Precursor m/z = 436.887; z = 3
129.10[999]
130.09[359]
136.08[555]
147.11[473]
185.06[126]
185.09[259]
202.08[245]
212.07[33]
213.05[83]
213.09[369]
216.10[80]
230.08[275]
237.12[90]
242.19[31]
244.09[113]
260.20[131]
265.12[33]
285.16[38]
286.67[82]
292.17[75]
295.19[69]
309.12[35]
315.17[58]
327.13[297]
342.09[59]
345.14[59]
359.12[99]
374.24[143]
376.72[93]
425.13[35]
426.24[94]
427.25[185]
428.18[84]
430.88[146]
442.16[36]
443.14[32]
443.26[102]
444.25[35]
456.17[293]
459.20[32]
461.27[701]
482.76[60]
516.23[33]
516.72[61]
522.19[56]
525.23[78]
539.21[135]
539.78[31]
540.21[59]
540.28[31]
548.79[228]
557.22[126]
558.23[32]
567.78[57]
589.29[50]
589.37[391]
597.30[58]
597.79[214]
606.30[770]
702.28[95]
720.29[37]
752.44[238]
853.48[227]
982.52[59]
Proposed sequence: PDNETYKSNLK
Conf.: 0.99
Molecular formula: C56H89N15O21; Protein: Small glutamine-rich tetratricopeptide repeat-containing protein alpha (SGTA, O43765); Taxon: Homo sapiens; Order taken from the database: none
Fragment matches:
y1-H2O	129.10
y1-NH3	130.09
imm Y	136.08
y1	147.11
a2	185.09
internal SN	202.08
b2	213.09
internal NE-CO	216.10
internal DN	230.08
y2-H2O	242.19
internal NE	244.09
y2	260.20
y5-NH3^2	286.67
internal YK	292.17
y5^2	295.19
b3-H2O	309.12
internal SNL	315.17
b3	327.13
internal NET	345.14
internal DNE	359.12
y3	374.24
y6^2	376.72
y7^2	427.25
a4	428.18
precursor-H2O^3	430.88
y4-H2O	443.26
b4	456.17
b8-H2O^2	459.20
y4	461.27
y8-H2O^2	482.76
b9-H2O^2	516.23
b9-NH3^2	516.72
b9^2	525.23
b5-H2O	539.21
y9-H2O^2	539.78
y9-NH3^2	540.28
y9^2	548.79
b5	557.22
y5	589.37
y10-H2O^2	597.30
y10-NH3^2	597.79
y10^2	606.30
b6-H2O	702.28
b6	720.29
y6	752.44
y7	853.48
y8	982.52

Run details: The sample under study is from Homo sapiens. Precursors were fragmented using HCD.